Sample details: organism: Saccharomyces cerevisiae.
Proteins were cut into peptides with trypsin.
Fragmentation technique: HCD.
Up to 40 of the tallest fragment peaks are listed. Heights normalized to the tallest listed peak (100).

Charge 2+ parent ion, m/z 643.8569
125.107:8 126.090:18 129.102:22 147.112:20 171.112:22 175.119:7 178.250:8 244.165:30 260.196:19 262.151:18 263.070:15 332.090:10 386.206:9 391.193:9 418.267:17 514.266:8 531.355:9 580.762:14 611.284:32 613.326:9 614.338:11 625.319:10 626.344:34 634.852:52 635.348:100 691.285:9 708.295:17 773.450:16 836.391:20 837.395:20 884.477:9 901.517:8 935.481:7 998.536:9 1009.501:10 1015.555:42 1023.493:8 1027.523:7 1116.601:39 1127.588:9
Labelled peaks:
* 147.112 = y1 +K
* 260.196 = y2 +I
* 418.267 = y4 +GT
* 531.355 = y5 +L
* 773.450 = y7 +QN
* 901.517 = y8 +Q
* 1015.555 = y9 +N
* 1116.601 = y10 +T
* 171.112 = b1 +[Acetyl]-K
* 386.206 = b3 +TN
* 514.266 = b4 +Q
* 1027.523 = b9
* 129.102 = y1-H2O
* 884.477 = y8-NH3
* 998.536 = y9-NH3
* 1009.501 = b9-H2O
* 244.165 = a2
* 634.852 = p-H2O^2+
* 635.348 = p-NH3^2+
Call: [Acetyl]-KTNQQNLGTIK
Certainty: fairly high, 90%
Formula: C54H95N17O19; Mass error: +0.2 ppm; Explained intensity: 61%; Cleavages seen: 8 of 10; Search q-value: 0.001; Residues whose order the peaks leave open: Q5-N6, G8-T9